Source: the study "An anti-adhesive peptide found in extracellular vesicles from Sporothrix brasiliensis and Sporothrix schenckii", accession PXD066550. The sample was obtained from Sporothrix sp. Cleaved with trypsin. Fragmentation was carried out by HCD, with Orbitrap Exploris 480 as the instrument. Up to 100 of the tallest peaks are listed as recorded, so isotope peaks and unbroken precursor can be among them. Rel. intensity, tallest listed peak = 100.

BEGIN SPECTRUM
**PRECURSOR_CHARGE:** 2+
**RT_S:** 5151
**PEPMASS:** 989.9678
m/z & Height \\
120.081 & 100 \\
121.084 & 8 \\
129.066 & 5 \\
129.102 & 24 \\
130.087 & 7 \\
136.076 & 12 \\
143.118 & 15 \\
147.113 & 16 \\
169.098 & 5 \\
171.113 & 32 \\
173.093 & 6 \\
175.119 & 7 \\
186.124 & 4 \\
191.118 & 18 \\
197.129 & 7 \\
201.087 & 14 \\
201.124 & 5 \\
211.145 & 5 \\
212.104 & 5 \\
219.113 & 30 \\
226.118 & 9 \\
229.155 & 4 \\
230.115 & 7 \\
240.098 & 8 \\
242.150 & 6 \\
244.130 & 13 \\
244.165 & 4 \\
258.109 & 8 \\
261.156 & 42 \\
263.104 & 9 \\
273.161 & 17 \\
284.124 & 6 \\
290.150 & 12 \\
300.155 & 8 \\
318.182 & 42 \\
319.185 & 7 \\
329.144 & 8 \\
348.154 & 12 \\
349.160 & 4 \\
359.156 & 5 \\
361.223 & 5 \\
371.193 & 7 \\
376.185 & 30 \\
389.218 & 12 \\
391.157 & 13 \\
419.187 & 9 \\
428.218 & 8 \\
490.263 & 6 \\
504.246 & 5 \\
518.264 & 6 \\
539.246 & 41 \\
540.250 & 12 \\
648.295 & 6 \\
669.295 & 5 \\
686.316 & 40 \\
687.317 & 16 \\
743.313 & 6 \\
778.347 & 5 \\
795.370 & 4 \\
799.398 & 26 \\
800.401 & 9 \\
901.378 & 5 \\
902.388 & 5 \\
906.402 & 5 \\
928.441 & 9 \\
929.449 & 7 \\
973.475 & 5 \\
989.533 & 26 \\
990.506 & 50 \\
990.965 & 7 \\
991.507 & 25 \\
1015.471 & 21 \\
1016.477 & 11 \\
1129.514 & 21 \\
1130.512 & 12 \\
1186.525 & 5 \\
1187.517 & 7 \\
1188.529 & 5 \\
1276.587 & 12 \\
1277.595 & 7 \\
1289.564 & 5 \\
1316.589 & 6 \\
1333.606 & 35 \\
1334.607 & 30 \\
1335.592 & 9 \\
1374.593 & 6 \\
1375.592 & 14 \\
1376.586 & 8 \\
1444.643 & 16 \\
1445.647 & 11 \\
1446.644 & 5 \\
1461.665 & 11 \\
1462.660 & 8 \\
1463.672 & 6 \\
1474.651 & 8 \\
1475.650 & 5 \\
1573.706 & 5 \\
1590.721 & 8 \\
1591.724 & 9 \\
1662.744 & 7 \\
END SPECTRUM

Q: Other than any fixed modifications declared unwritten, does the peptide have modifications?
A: No.

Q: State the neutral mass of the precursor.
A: Taking the proton mass 1.00728 off the m/z and then multiplying by 2 gives 1977.921 Da.

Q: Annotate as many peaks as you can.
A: 147.113 y1 +K | 261.156 y2 +N | 376.185 y3 +D | 539.246 y4 +Y | 686.316 y5 +F | 799.398 y6 +L | 928.441 y7 +E | 1015.471 y8 +S | 1129.514 y9 +N | 1276.587 y10 +F | 1333.606 y11 +G | 1461.665 y12 +Q | 1590.721 y13 +E | 171.113 b2 +VA | 318.182 b3 +F | 389.218 b4 +A | 518.264 b5 +E | 129.102 y1-H2O | 130.087 y1-NH3 | 244.130 y2-NH3 | 359.156 y3-NH3 | 669.295 y5-NH3 | 1316.589 y11-NH3 | 1444.643 y12-NH3 | 143.118 a2 | 361.223 a4 | 490.263 a5 | 173.093 int. AE-CO | 191.118 int. AF-CO | 201.087 int. AE | 219.113 int. AF | 230.115 int. EQ-CO | 240.098 int. EQ-H2O | 258.109 int. EQ | 290.150 int. AFA | 329.144 int. AEQ | 348.154 int. FAE | 120.081 immonium F | 136.076 immonium Y | 121.084 immonium F 13C | 319.185 b3 13C | 349.160 int. FAE 13C | 540.250 y4 13C | 687.317 y5 13C | 800.401 y6 13C | 929.449 y7 13C | 1016.477 y8 13C | 1130.512 y9 13C | 1277.595 y10 13C | 1334.607 y11 13C | 1445.647 y12-NH3 13C | 1446.644 y12-NH3 13C2 | 1462.660 y12 13C | 1463.672 y12 13C2 | 1591.724 y13 13C

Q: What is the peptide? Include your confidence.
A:
1) VAFAEQGFNSELFYDNK (confidence 99%)

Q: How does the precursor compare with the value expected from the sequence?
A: Against the calculated m/z of 989.9627, the error is +5.1 ppm.

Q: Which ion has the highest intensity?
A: You are looking at immonium F at m/z 120.081, which corresponds to the immonium ion of phenylalanine.

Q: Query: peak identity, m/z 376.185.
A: Identity of m/z 376.185: y3 - the last 3 residues (DNK), charge 1+.